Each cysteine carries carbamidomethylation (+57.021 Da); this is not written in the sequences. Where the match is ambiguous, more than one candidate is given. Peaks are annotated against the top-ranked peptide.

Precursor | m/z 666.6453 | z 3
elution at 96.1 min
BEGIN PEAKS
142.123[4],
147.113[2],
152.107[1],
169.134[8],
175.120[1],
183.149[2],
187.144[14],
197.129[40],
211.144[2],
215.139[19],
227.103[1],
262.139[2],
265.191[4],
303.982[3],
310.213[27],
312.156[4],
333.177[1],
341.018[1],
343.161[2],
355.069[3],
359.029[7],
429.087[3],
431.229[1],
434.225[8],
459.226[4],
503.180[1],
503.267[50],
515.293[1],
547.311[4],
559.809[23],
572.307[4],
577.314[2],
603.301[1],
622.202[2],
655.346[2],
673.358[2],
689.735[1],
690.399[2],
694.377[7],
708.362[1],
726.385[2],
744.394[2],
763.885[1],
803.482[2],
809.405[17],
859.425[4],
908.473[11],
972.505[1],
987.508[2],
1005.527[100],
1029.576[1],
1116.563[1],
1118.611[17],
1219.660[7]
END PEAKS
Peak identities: 175.12 is y1, 515.29 is y9 2+, 577.31 is y5, 622.20 is b5, 690.40 is y6, 803.48 is y7, 1029.58 is y9
Proposed sequence: M(+15.99)EDTEPYSPELLSAMIR
Probability correct: 90%
Mods: oxidation on M1; Elemental formula: C85H136N20O31S2; Precursor mass error: +0.9 ppm; Explained intensity: 3%; Bonds covered: 6 of 16; Observed mass: 1996.914 Da; Order not shown by the fragments: M1-E5, P6-S8, P9-E10, S13-I16
Further peaks fit a co-eluting peptide: ITLPVDFITADK/2 at m/z 666.87, with 147.11 is y1, 215.14 is b2, 262.14 is y2, 333.18 is y3, 434.23 is y4, 547.31 is y5, 694.38 is y6, 809.41 is y7, 908.47 is y8, 1005.53 is y9, 1118.61 is y10, 1219.66 is y11

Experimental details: The sample under study is from Danio rerio. Recorded for this sample: material: photoreceptor outer segments (retina); genotype: bbs1 knockout; time: adult, 5 months; extract: sucrose gradient enriched outer segments. Protease used: trypsin. Instrument: Q Exactive HF, HCD.